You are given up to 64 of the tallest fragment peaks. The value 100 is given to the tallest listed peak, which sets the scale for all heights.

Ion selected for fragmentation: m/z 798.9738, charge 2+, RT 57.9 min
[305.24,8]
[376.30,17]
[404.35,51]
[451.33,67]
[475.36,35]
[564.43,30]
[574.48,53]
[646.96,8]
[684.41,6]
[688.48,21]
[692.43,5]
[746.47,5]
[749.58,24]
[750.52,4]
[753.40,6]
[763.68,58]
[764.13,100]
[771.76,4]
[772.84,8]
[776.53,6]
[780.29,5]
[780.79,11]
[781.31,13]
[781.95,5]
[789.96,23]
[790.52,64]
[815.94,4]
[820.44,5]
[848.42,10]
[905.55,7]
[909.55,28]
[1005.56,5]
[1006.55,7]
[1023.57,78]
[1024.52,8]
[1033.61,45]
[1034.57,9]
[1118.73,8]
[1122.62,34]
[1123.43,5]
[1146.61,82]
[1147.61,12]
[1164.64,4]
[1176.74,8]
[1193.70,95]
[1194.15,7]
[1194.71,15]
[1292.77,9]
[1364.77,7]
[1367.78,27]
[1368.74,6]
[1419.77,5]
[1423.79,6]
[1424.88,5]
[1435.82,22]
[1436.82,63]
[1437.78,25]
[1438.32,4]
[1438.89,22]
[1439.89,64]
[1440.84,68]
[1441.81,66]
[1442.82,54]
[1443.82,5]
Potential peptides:
1. (tmtpro)-VAVNC(cam)GQIK(tmtpro): very strong
Mods: a TMTpro tag on the N-terminus, carbamidomethylation on C5 and a TMTpro tag on K9
Molecular formula: C57[13C]14H123N15[15N]4O19S
Precursor mass error: +1.0 ppm
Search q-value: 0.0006
Protein's organism: Streptomyces formicae
Observed mass: 1595.933 Da
Fragment assignments: a1 at 376.30, b1 at 404.35, y1 at 451.33, b2 at 475.36, y2 at 564.43, b3 at 574.48, b4 at 688.48, y3 at 692.43, y4 at 749.58, y4+i at 750.52, prec-H2O^2 at 789.96, a5 at 820.44, b5 at 848.42, b6 at 905.55, y5 at 909.55, y6-NH3 at 1006.55, y6 at 1023.57, y6+i at 1024.52, b7 at 1033.61, b7+i at 1034.57, a8 at 1118.73, y7 at 1122.62, y7+i at 1123.43, b8 at 1146.61, b8+i at 1147.61, y8-NH3 at 1176.74, y8 at 1193.70

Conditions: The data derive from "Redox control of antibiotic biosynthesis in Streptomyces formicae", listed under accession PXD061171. Organism: Streptomyces formicae. Conditions of this sample: material: whole-cell biomass; medium: SFM agar; time: 5 days growth. The sample was digested using trypsin. MS instrument: Orbitrap Eclipse | fragmentation: CID. Fragment masses are of low resolution, good to about 0.5 m/z.